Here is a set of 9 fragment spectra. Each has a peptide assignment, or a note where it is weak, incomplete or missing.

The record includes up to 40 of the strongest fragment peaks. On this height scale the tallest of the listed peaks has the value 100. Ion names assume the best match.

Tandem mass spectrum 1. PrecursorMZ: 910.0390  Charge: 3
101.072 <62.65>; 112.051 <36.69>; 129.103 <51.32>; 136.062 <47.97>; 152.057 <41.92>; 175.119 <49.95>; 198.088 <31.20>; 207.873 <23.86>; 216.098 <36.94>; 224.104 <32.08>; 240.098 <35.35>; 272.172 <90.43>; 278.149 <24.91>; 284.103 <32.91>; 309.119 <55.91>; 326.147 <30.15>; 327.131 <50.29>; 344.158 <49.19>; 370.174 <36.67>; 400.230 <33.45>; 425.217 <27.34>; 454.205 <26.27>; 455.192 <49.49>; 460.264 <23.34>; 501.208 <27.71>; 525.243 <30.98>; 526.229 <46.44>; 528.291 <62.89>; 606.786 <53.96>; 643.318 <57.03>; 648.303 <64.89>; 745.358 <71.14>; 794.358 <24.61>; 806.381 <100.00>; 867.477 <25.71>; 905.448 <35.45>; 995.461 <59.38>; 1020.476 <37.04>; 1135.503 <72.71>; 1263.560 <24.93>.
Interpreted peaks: {"101.072": "a1", "606.786": "y11-98^2+", "327.131": "b3-17", "175.119": "y1", "455.192": "b4-17", "344.158": "b3", "526.229": "b5-17", "216.098": "b2", "370.174": "internal PGSGA", "198.088": "b2-18", "525.243": "b5-18", "326.147": "b3-18", "425.217": "internal QQAP", "454.205": "b4-18", "794.358": "y14-98^2+", "460.264": "y3"}
Best candidate: QSQQAPGSGAMPPT(ph)PIGS(ph)EDGDRER - 85%; or QSQQAPGS(ph)GAMPPTPIGS(ph)EDGDRER - 5%
Too few site-determining ions to place the modification firmly.

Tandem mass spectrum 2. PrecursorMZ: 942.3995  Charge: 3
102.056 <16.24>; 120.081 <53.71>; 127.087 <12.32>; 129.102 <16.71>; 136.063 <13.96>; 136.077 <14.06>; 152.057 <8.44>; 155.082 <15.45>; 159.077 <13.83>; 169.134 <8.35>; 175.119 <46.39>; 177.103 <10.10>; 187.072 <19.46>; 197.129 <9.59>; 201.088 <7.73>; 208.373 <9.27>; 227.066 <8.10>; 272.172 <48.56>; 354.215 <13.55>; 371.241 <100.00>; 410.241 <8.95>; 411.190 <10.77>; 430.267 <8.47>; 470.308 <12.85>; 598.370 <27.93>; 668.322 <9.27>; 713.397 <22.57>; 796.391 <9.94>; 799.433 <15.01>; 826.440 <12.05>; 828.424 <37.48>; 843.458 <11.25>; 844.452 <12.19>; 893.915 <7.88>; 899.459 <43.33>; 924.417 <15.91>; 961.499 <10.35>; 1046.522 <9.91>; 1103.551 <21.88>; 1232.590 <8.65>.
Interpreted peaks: {"371.241": "y3", "120.081": "F immonium", "175.119": "y1", "899.459": "y8", "828.424": "y7", "598.370": "y5", "713.397": "y6", "1103.551": "y10", "187.072": "internal EG", "102.056": "E immonium", "155.082": "b2", "159.077": "internal EG-28", "354.215": "y3-17", "470.308": "y4", "127.087": "a2", "411.190": "internal PPSE", "796.391": "b9", "1046.522": "y9", "197.129": "internal VP", "668.322": "b7", "1232.590": "y11", "169.134": "internal VP-28"}
Best candidate: GPPSESLGAAS(ph)EDEGEEGFADDQVPVR - 85%; or GPPSES(ph)LGAASEDEGEEGFADDQVPVR - 5%; or GPPS(ph)ESLGAASEDEGEEGFADDQVPVR - 5%
Too few site-determining ions to place the modification firmly.

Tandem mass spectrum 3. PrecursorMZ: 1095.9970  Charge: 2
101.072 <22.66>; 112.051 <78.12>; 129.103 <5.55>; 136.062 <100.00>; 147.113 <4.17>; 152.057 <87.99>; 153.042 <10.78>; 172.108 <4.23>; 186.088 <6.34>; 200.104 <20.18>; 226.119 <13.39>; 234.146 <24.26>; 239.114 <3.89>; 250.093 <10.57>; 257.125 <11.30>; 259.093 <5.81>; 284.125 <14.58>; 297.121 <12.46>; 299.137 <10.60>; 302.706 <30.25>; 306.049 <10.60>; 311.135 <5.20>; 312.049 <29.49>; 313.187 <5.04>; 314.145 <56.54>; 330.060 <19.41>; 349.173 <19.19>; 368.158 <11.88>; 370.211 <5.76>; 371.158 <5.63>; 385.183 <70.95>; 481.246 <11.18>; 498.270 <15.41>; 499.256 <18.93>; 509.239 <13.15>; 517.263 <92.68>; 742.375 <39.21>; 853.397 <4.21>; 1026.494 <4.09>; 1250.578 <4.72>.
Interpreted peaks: {"517.263": "y5", "385.183": "b4", "314.145": "b3", "742.375": "y7", "234.146": "y2", "101.072": "Q immonium", "200.104": "internal AQ", "349.173": "y3", "499.256": "y5-18", "498.270": "b5", "284.125": "internal PAD", "226.119": "internal QP", "509.239": "internal PQPAD", "297.121": "b3-17", "368.158": "b4-17", "257.125": "internal QQ", "481.246": "b5-17", "186.088": "b2", "370.211": "internal IQQ", "371.158": "internal PADS", "129.103": "y1-18", "313.187": "internal QAI", "172.108": "internal AQ-28", "147.113": "y1", "1026.494": "y10-98"}
Best candidate: NAQAIQQAAGNSS(ph)QPQPADSK - 55%; or NAQAIQQAAGNS(ph)SQPQPADSK - 45%
Too few site-determining ions to place the modification firmly.

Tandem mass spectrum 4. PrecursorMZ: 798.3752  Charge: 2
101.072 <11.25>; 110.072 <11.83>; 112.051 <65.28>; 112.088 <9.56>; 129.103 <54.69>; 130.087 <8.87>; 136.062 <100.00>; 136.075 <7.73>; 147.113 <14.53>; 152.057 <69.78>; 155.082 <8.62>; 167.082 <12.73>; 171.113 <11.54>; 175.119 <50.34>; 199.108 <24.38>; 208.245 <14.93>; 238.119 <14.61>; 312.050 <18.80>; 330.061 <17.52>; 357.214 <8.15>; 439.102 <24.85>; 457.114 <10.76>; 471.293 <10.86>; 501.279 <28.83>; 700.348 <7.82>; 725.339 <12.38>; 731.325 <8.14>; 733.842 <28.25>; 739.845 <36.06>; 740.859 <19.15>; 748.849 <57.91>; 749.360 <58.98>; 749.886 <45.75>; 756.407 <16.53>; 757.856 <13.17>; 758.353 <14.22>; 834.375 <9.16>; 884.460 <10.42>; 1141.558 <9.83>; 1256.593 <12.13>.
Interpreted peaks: {"175.119": "y1", "501.279": "y5", "756.407": "y8-98", "725.339": "b6-17", "1256.593": "y12-98", "101.072": "Q immonium", "884.460": "y9-98", "1141.558": "y11-98", "112.088": "R-17 immonium", "357.214": "b3"}
Best candidate: KLDEQQSVS(ph)PASAR - 70%; or KLDEQQS(ph)VSPASAR - 20%
Too few site-determining ions to place the modification firmly.

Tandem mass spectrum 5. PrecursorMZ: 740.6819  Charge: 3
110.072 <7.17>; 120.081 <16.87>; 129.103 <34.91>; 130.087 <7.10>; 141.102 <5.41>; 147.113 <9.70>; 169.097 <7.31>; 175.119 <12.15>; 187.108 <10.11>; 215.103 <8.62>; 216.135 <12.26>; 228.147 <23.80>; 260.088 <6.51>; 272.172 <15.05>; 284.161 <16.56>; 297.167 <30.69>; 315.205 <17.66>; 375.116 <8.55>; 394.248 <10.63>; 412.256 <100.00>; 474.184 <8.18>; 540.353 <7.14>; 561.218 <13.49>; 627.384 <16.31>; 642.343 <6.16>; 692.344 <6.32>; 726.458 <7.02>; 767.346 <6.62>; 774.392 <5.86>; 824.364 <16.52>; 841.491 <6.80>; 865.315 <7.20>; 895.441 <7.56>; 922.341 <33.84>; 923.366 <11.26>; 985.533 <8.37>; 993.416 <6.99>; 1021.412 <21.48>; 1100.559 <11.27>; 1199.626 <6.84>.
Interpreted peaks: {"412.256": "y4", "129.103": "y1-18", "922.341": "b9", "297.167": "b3-98", "228.147": "b2", "1021.412": "b10", "315.205": "y3", "824.364": "b9-98", "627.384": "y6", "561.218": "b5-18", "216.135": "internal SK", "1100.559": "y11", "394.248": "y4-18", "187.108": "internal VS", "147.113": "y1", "215.103": "internal VD", "375.116": "internal DGSD", "985.533": "y10", "474.184": "b4-18", "169.097": "internal PA", "865.315": "b8", "540.353": "y5", "130.087": "y1-17", "726.458": "y7", "993.416": "a10", "1199.626": "y12", "841.491": "y8", "767.346": "b8-98", "260.088": "internal DGS", "141.102": "internal PA-28"}
Best candidate: RAS(ph)PSGNDGVVDGSDVSKPPAK - 95%

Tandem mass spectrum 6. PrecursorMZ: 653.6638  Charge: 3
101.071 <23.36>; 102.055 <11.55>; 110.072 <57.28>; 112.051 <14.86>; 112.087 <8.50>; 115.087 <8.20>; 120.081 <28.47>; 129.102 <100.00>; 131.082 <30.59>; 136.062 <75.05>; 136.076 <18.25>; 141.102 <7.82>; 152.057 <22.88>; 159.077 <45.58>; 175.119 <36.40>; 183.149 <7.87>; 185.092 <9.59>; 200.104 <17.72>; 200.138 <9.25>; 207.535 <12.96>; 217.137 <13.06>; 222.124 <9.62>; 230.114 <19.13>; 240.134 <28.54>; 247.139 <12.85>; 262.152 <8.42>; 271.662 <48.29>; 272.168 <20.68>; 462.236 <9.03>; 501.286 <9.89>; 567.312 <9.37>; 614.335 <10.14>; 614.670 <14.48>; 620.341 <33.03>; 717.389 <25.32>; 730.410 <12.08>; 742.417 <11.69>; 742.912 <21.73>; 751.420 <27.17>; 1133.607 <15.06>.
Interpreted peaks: {"110.072": "H immonium", "175.119": "y1", "620.341": "y6", "240.134": "b2-18", "717.389": "y7", "1133.607": "y11-98", "102.055": "a1", "185.092": "b3-18^2+", "567.312": "y11-98^2+", "462.236": "y9-98^2+", "112.087": "R-17 immonium", "262.152": "y2"}
Best candidate: EKEAAAKPLHS(ph)PSLSASR - 90%

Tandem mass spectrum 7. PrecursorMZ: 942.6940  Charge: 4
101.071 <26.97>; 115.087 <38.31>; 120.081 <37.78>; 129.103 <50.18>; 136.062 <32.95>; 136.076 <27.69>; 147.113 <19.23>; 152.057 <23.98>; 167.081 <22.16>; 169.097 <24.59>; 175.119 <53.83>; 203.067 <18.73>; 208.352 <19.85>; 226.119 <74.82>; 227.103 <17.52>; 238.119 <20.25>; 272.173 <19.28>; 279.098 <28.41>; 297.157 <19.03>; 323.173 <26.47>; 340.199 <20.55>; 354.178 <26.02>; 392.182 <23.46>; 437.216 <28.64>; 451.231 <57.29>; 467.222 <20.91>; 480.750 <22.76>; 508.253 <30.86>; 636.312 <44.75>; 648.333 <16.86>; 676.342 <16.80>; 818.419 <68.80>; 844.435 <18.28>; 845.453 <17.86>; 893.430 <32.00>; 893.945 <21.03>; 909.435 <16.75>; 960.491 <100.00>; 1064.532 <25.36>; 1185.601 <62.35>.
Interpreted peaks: {"960.491": "y9", "818.419": "y15^2+", "1185.601": "y11", "451.231": "internal PPQQ", "175.119": "y1", "636.312": "b7-98", "120.081": "F immonium", "508.253": "b6-98", "437.216": "b5-98", "101.071": "Q immonium", "323.173": "internal PPQ", "354.178": "internal PQQ", "480.750": "y9^2+", "467.222": "internal PPANS", "238.119": "b3-98", "297.157": "internal PQA", "648.333": "y12-18^2+", "676.342": "internal PPQQPQ"}
Best candidate: AS(ph)PQAAQPFASPPANSPFQSAPPQQPQPTGTNPFAR - 55%

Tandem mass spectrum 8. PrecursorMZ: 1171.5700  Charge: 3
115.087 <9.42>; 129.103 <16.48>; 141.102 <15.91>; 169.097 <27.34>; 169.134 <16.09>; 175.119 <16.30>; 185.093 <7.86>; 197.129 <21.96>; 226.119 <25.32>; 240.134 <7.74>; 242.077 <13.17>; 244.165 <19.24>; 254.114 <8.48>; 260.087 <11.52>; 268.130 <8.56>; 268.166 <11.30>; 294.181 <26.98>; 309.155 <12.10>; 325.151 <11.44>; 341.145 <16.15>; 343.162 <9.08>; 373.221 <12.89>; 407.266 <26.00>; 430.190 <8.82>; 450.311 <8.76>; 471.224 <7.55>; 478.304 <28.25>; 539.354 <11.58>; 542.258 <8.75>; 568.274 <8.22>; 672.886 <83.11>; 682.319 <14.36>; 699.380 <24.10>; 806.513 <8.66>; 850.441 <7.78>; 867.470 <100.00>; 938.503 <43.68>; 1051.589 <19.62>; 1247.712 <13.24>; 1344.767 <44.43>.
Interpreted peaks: {"867.470": "y8", "672.886": "y13^2+", "1344.767": "y13", "938.503": "y9", "478.304": "internal PPVLA", "169.097": "internal AP", "294.181": "internal PPV", "407.266": "internal PPVL", "226.119": "internal PQ", "699.380": "y6", "197.129": "internal PV", "1051.589": "y10", "175.119": "y1", "341.145": "b4-18", "169.134": "internal PV-28", "141.102": "internal AP-28", "1247.712": "y12", "242.077": "b3-18", "373.221": "y3", "260.087": "b3", "268.166": "internal VAP", "343.162": "internal PSSA", "430.190": "b5", "568.274": "internal PQPSSA", "185.093": "internal PS", "850.441": "y8-17", "240.134": "internal APA"}
Best candidate: DGSVAPS(ph)TITNFTETPQPSSAPPVLAPAPTQPTR - 30%; or DGSVAPSTITNFTET(ph)PQPSSAPPVLAPAPTQPTR - 20%; or DGSVAPST(ph)ITNFTETPQPSSAPPVLAPAPTQPTR - 15%; or DGSVAPSTIT(ph)NFTETPQPSSAPPVLAPAPTQPTR - 10%
Too few site-determining ions to place the modification firmly.

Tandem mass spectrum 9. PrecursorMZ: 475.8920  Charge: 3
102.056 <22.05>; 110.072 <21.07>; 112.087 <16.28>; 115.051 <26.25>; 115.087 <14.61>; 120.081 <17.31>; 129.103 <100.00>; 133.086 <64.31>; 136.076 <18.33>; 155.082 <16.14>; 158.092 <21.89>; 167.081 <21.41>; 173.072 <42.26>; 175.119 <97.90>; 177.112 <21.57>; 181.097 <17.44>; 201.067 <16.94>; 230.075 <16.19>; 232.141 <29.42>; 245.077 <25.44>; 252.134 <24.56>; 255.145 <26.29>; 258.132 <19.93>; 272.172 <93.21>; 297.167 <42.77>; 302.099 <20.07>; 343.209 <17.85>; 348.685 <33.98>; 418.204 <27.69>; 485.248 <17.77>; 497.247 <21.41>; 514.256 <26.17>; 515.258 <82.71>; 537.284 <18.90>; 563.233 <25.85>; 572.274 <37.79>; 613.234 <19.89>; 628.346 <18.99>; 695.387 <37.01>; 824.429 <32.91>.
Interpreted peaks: {"175.119": "y1", "272.172": "y2", "515.258": "y5-98", "255.145": "y2-17", "514.256": "b5", "102.056": "E immonium", "158.092": "y1-17", "497.247": "y9-18^2+", "302.099": "internal GED", "258.132": "y5-98^2+", "613.234": "y5", "628.346": "y6-98", "112.087": "R-17 immonium"}
Best candidate: IGEDVSVISSS(ph)PR - 40%; or IGEDVSVIS(ph)SSPR - 25%; or IGEDVSVISS(ph)SPR - 20%
Too few site-determining ions to place the modification firmly.

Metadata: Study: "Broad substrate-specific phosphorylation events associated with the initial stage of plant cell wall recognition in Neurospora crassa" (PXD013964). Species of origin: Neurospora crassa. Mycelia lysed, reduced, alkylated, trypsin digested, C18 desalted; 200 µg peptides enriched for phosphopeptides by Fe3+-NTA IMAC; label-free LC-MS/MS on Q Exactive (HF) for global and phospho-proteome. Digestion protease: trypsin.